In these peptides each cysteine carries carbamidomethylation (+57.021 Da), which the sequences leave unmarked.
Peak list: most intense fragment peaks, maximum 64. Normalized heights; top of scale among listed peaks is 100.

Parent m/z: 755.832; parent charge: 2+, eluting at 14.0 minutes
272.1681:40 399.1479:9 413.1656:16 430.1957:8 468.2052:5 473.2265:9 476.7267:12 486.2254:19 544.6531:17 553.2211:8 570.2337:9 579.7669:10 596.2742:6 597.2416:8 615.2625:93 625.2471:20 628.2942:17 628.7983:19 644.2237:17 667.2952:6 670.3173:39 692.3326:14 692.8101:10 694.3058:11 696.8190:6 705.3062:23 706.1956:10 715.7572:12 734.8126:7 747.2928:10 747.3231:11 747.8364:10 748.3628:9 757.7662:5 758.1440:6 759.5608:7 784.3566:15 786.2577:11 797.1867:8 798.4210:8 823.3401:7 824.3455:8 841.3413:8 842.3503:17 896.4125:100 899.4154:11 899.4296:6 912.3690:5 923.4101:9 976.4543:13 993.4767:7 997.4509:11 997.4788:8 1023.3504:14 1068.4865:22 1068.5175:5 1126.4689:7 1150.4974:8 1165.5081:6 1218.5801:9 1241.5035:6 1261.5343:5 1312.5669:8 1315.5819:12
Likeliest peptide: TPEDATPEPGEDPR
Confidence: confident
Mods: none | Molecular formula: C62H95N17O27 | Calculated mass: 1509.6583 Da | Matched intensity: 46% | Backbone bonds with an ion: 7 of 13 | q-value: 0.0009 | Taxon: Homo sapiens | Cleavage: one end was not made by the enzyme | Residues whose order the peaks leave open: E3-D4, P7-E8, P9-D12, P13-R14
Assignments: {"y2 +PR": 272.1681, "y6": 670.3173, "y8 +PE": 896.4125, "y9 +T": 997.4509, "y10 +A": 1068.4865, "y12 +ED": 1312.5669, "y13^2 +P": 705.3062, "b6": 615.2625, "b8 +PE": 841.3413, "y11-H2O": 1165.5081, "b6-H2O": 597.2416, "b7-H2O": 694.3058, "b8-H2O": 823.3401, "prec-NH3^2": 747.3231, "int. PGED": 399.1479, "int. PEDA": 413.1656}

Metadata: The sample analysed here came from Homo sapiens. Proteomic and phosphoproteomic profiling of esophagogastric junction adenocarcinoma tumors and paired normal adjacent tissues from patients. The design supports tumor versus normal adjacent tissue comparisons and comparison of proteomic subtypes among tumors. Digestion: trypsin. The spectra were recorded on autoflex.